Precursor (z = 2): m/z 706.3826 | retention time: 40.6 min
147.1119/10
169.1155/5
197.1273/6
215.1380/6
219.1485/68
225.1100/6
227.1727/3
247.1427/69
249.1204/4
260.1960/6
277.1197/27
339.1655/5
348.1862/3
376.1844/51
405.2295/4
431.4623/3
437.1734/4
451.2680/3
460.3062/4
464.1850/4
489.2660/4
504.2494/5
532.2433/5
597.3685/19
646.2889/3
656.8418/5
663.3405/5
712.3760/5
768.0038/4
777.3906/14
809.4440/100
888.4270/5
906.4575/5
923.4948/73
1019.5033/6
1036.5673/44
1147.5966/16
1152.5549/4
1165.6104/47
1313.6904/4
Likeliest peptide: VFEINPDHSIIK (0.99)
Modified residues: none | Molecular formula: C65H102N16O19 | Theoretical neutral mass: 1410.7507 Da | Precursor mass error: -0.0 ppm | Explained intensity: 83% | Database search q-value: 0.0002 | Neutral mass: 1410.751 Da | Order taken from the database: P6-D7, S9-I10
Fragment annotation: 147.1119 [y1]; 219.1485 [a2]; 227.1727 [int. II]; 247.1427 [b2]; 260.1960 [y2]; 348.1862 [a3]; 376.1844 [b3]; 405.2295 [y7^2]; 437.1734 [int. PDHS]; 460.3062 [y4]; 464.1850 [int. NPDH]; 489.2660 [b4]; 597.3685 [y5]; 656.8418 [y11^2]; 663.3405 [int. PDHSII]; 809.4440 [y7]; 906.4575 [y8-NH3]; 923.4948 [y8]; 1036.5673 [y9]; 1147.5966 [y10-H2O]; 1152.5549 [b10]; 1165.6104 [y10]

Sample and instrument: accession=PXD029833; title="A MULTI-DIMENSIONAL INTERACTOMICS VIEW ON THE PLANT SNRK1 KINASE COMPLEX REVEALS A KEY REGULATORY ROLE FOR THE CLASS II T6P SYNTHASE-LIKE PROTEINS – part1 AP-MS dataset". This sample is of Arabidopsis thaliana origin. Proteolysis was carried out with trypsin.